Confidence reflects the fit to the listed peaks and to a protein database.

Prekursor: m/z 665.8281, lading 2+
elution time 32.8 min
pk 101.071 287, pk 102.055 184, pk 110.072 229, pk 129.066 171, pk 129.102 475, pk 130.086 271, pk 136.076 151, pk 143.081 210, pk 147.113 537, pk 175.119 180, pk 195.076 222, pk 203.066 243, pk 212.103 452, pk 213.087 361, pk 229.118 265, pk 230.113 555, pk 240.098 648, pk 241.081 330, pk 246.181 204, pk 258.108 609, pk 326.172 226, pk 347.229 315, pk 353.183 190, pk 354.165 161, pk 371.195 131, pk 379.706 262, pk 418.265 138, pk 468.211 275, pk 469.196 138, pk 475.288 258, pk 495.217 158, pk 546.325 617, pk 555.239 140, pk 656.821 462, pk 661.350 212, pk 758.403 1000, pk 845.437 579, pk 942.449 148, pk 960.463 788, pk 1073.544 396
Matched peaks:
  147.113 y1 +K
  246.181 y2 +V
  347.229 y3 +T
  418.265 y4 +A
  475.288 y5 +G
  546.325 y6 +A
  661.350 y7 +N(+0.98)
  758.403 y8 +P
  379.706 y8++
  845.437 y9 +S
  960.463 y10 +D
  1073.544 y11 +I
  258.108 b2 +QE
  371.195 b3 +I
  129.102 y1-H2O
  130.086 y1-NH3
  942.449 y10-H2O
  240.098 b2-H2O
  241.081 b2-NH3
  353.183 b3-H2O
  354.165 b3-NH3
  468.211 b4-H2O
  469.196 b4-NH3
  555.239 b5-H2O
  101.071 a1
  230.113 a2
  656.821 parent-H2O++
  129.066 internal AG
  203.066 internal DS
  213.087 internal PN(+0.98)
  229.118 internal ID
  102.055 E immonium
Best match: QEIDSPN(+0.98)AGATVK
Probability: 0.99
Modified residues: deamidation on N7
Monoisotopic mass: 1329.6412 Da
Source protein: Heterogeneous nuclear ribonucleoprotein 87F (Hrb87F, P48810)
Residues: 103-115
Residues the ladder does not order: Q1-E2

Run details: Organism(s): Drosophila melanogaster. Digestion protease: trypsin. These are HCD spectra acquired on Q Exactive.